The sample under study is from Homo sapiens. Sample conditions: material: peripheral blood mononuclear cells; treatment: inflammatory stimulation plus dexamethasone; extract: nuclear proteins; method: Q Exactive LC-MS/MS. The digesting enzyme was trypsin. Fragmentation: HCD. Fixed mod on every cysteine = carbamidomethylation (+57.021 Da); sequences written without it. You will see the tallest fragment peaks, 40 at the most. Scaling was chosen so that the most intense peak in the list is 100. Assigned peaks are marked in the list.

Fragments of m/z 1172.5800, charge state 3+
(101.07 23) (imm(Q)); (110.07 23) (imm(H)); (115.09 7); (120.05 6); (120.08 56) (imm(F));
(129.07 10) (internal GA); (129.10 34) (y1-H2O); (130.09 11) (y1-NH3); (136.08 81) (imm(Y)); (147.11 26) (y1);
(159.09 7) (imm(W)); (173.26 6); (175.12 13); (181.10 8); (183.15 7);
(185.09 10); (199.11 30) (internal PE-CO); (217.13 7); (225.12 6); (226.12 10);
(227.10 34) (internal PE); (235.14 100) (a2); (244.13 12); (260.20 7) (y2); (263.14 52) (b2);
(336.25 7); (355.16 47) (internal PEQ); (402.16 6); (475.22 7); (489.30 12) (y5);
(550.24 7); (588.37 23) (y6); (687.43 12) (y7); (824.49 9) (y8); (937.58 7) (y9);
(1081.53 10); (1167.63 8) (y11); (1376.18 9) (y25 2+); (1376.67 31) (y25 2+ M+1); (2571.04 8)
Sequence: YVFPEQPGQEGRLDLDSTEWDDIHVVTGALK as its M+1 isotope, highly likely
Molecular formula: C157H236N40O52
Explained intensity: 83%
Stretches of unproven order: Y1-V2, F3-Q6, P7-W20, T27-A29